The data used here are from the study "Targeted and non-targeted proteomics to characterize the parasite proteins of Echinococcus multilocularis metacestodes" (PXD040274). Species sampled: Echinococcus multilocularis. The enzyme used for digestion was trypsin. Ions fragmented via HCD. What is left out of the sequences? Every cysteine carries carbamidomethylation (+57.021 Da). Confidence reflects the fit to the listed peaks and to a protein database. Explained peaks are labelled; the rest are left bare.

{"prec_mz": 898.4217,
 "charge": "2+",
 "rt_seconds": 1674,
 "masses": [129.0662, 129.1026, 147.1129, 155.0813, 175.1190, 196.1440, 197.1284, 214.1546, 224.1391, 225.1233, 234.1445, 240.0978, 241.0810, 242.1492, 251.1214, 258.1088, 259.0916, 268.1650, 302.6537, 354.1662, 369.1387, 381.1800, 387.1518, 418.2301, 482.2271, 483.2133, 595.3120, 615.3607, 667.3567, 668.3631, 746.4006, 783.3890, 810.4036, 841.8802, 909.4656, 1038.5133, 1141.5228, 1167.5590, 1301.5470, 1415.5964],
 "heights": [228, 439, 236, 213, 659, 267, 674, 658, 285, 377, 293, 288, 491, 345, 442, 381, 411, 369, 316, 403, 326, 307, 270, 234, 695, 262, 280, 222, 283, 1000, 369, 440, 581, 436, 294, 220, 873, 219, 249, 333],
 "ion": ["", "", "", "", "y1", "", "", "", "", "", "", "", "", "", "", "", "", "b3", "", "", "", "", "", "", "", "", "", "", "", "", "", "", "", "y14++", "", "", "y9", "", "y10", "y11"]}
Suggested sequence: LPGINCPQCHMEALR (prob. 90%)
Error: -2.2 ppm
Explained intensity: 19%
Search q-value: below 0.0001
Protein's organism: Echinococcus multilocularis
Observed mass: 1794.829 Da
Probably mixed in: QLEEQEEVSQLTM[+15.9949]SK [z=2] - y1 147.1129, y2 234.1445, b2 242.1492, y3 381.1800, y4 482.2271, y5 595.3120, y7 810.4036, y8 909.4656, y9 1038.5133, y10 1167.5590